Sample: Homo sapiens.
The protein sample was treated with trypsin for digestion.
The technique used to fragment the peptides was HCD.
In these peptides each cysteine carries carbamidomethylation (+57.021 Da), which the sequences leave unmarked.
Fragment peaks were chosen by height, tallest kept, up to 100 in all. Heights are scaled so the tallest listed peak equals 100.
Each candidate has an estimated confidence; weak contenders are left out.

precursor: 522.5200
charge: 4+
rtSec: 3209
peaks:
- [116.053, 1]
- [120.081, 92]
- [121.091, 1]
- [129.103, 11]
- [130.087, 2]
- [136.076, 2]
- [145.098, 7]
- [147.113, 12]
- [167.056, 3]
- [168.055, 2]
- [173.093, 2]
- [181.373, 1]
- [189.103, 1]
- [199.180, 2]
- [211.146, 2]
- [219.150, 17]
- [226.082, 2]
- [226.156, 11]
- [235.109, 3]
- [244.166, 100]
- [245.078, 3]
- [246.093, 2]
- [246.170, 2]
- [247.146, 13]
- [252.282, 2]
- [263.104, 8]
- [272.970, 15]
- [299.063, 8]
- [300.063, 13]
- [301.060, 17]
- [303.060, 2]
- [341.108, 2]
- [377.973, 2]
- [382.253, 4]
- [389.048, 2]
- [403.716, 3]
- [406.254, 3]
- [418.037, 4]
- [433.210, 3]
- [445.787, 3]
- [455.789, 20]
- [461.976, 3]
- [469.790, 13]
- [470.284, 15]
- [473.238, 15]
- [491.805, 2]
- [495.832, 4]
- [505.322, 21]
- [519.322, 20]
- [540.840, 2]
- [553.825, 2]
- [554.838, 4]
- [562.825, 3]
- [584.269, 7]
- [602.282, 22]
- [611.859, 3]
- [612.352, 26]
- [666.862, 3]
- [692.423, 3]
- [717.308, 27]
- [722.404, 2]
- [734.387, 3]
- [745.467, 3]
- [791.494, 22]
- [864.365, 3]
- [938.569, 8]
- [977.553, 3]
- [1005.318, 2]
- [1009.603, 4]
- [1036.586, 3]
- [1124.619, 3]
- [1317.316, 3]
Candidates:
1. FRKFLVFVAN(+0.98)FDENDPK	0.98
Modifications: deamidation on N10; Theoretical neutral mass: 2086.0524 Da; Mass error: -0.7 ppm; Matched intensity: 68%; Backbone bonds with an ion: 11 of 16; Measured neutral mass: 2086.051 Da
Ions assigned: 147.113 = y1 +K | 244.166 = y2 +P | 473.238 = y4 +ND | 602.282 = y5 +E | 717.308 = y6 +D | 864.365 = y7 +F | 692.423 = b5 | 791.494 = b6 +V | 938.569 = b7 +F | 469.790 = b7^2+ | 519.322 = b8^2+ +V | 554.838 = b9^2+ +A | 612.352 = b10^2+ +N(+0.98) | 129.103 = y1-H2O | 130.087 = y1-NH3 | 226.156 = y2-H2O | 584.269 = y5-H2O | 734.387 = b12-H2O^2+ | 219.150 = int(VF-CO) | 235.109 = int(N(+0.98)F-CO) | 245.078 = int(DE) | 247.146 = int(VF) | 263.104 = int(N(+0.98)F) | 433.210 = int(FVAN(+0.98)) | 120.081 = Imm-F